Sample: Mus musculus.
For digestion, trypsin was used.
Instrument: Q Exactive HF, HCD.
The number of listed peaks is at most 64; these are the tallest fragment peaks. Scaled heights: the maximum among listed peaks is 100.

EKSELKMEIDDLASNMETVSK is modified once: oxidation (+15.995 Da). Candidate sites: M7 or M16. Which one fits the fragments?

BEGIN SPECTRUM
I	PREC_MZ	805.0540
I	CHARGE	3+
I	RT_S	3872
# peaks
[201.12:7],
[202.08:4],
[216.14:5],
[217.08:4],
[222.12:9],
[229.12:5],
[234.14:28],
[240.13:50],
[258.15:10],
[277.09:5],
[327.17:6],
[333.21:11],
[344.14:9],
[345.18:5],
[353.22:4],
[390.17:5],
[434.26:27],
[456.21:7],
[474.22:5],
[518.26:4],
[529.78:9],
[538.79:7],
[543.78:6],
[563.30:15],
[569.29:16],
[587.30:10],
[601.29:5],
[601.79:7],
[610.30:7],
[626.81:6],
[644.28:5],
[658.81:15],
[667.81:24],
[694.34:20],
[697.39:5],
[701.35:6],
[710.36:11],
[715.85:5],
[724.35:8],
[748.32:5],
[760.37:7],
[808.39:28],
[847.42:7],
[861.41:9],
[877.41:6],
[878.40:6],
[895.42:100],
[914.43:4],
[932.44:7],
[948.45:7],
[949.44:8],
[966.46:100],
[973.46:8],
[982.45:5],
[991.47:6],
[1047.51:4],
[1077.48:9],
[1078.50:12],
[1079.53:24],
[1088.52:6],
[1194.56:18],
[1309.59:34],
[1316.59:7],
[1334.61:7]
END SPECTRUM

Supporting ion data: y8 at 895.42, y9 at 966.46 and y12 at 1309.59. Fit: M7, not M16. It sits on M7: EKSELKM[+15.9949]EIDDLASNMETVSK.

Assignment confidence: 0.99
Peak labels:
ion	m/z
y9	966.46
y8	895.42
b2-18	240.13
y12	1309.59
y2	234.14
y7	808.39
y4	434.26
y10	1079.53
b11(2+)	667.81
y6	694.34
y11	1194.56
b5-18	569.29
b11-18(2+)	658.81
y5	563.30
y19(2+)	1078.50
y3	333.21
b2	258.15
b5	587.30
internal IDD	344.14
b8-18	973.46
b12(2+)	724.35
b11	1334.61
b11-18	1316.59
b4-18	456.21
b10(2+)	610.30
y9-18	948.45
internal TV	201.12
b10-18(2+) iso1	601.79
b8	991.47
b3-18	327.17
y8-18	877.41
b9-18(2+)	543.78
internal M[+15.9949]EI	390.17
b10-18(2+)	601.29
b3	345.18
y2-18	216.14
internal ID	229.12
b4	474.22
internal M[+15.9949]E	277.09
b6-18	697.39
internal ELKM[+15.9949]	518.26
internal SN	202.08
internal SE	217.08